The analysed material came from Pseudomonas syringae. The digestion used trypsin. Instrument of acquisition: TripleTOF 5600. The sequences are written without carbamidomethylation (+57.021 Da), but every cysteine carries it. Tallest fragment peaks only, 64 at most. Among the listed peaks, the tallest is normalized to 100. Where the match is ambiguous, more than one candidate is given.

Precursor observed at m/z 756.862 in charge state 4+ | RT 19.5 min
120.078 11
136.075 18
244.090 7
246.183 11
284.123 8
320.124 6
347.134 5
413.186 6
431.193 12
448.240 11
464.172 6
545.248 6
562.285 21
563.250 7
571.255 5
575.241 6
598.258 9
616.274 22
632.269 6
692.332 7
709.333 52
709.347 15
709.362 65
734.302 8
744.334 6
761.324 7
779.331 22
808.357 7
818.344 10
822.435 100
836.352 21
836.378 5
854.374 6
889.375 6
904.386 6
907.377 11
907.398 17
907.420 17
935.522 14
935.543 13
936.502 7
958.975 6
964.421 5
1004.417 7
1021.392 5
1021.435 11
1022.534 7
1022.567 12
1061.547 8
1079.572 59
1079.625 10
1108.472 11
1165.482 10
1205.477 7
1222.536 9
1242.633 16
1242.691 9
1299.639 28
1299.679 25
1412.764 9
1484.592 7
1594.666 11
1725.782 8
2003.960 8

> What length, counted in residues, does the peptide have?
It contains 30 residues.

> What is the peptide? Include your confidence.
1. FGPEGGAYGANSGGFDQLGYGSLLFNSDVK (almost certain)

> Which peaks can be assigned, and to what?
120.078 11 immonium F
136.075 18 immonium Y
244.090 7 ?
246.183 11 y2
284.123 8 GPE internal
320.124 6 GFD internal
347.134 5 ?
413.186 6 b4-H2O
431.193 12 b4
448.240 11 y4
464.172 6 ?
545.248 6 y5-NH3
562.285 21 y5
563.250 7 ?
571.255 5 ?
575.241 6 ?
598.258 9 b7-H2O
616.274 22 b7
632.269 6 ?
692.332 7 y6-NH3
709.333 52 ?
709.347 15 y6
709.362 65 ?
734.302 8 ?
744.334 6 ?
761.324 7 b8-H2O
779.331 22 b8
808.357 7 ?
818.344 10 b9-H2O
822.435 100 y7
836.352 21 b9
836.378 5 ?
854.374 6 ?
889.375 6 b10-H2O
904.386 6 ?
907.377 11 ?
907.398 17 b10
907.420 17 ?
935.522 14 y8
935.543 13 ?
936.502 7 ?
958.975 6 y18++
964.421 5 ?
1004.417 7 b11-NH3
1021.392 5 ?
1021.435 11 b11
1022.534 7 ?
1022.567 12 y9
1061.547 8 y10-H2O
1079.572 59 y10
1079.625 10 ?
1108.472 11 b12
1165.482 10 b13
1205.477 7 b14-NH3
1222.536 9 b14
1242.633 16 y11
1242.691 9 ?
1299.639 28 y12
1299.679 25 ?
1412.764 9 y13
1484.592 7 b16
1594.666 11 b17-H2O
1725.782 8 b18
2003.960 8 y19

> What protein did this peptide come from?
Uncharacterized protein (YA0595_25960, A0AAW4E3D8), residues 56 to 85.

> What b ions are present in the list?
b4, b7, b8, b9, b10, b11, b12, b13, b14, b16 and b18.

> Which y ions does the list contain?
y2, y4, y5, y6, y7, y8, y9, y10, y11, y12, y13, y18 and y19.

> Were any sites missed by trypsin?
Count: 0.